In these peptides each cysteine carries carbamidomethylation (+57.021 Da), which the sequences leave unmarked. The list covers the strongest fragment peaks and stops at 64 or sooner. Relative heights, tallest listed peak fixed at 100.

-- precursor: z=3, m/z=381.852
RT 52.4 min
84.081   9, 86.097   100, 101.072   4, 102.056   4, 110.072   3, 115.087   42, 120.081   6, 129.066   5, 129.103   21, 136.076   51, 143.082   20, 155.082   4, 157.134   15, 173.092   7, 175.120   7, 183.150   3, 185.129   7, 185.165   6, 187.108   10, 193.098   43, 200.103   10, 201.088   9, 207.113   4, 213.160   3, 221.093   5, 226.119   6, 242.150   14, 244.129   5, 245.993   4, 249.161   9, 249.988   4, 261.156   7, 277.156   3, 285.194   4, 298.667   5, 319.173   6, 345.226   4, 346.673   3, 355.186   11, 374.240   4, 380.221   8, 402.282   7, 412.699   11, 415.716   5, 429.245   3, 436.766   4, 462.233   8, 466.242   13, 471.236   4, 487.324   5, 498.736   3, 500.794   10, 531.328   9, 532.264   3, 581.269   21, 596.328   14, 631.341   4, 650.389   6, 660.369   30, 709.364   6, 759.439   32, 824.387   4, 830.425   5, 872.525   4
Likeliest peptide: GYVDKDFSGR, 99%
Formula: C50H74N14O17
Explained intensity: 29%
Bond coverage: 7 of 9
Precursor neutral mass: 1142.534 Da
Residues the ladder does not order: G1-Y2, S8-G9
Peaks accounted for:
84.081   9 (imm(K-17)), 86.097   100 (?), 101.072   4 (?), 102.056   4 (?), 110.072   3 (?), 115.087   42 (?), 120.081   6 (imm(F)), 129.066   5 (?), 129.103   21 (?), 136.076   51 (imm(Y)), 143.082   20 (?), 155.082   4 (?), 157.134   15 (?), 173.092   7 (?), 175.120   7 (y1), 183.150   3 (?), 185.129   7 (?), 185.165   6 (?), 187.108   10 (?), 193.098   43 (a2), 200.103   10 (?), 201.088   9 (?), 207.113   4 (?), 213.160   3 (?), 221.093   5 (b2), 226.119   6 (?), 242.150   14 (?), 244.129   5 (?), 245.993   4 (?), 249.161   9 (?), 249.988   4 (?), 261.156   7 (?), 277.156   3 (?), 285.194   4 (?), 298.667   5 (?), 319.173   6 (y3), 345.226   4 (?), 346.673   3 (y6-17^2+), 355.186   11 (y6^2+), 374.240   4 (?), 380.221   8 (?), 402.282   7 (?), 412.699   11 (y7^2+), 415.716   5 (?), 429.245   3 (?), 436.766   4 (?), 462.233   8 (y8^2+), 466.242   13 (y4), 471.236   4 (?), 487.324   5 (?), 498.736   3 (?), 500.794   10 (?), 531.328   9 (?), 532.264   3 (?), 581.269   21 (y5), 596.328   14 (?), 631.341   4 (?), 650.389   6 (?), 660.369   30 (?), 709.364   6 (y6), 759.439   32 (?), 824.387   4 (y7), 830.425   5 (?), 872.525   4 (?)
Probably co-isolated: AAGAIVEEVRK, charge 3, m/z 381.56; its peaks: b2 143.082 | b3 200.103 | y3 402.282 | y4 531.328 | y5 660.369 | y6 759.439 | y7 872.525

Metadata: Digest: trypsin. The instrument in this experiment was Q Exactive.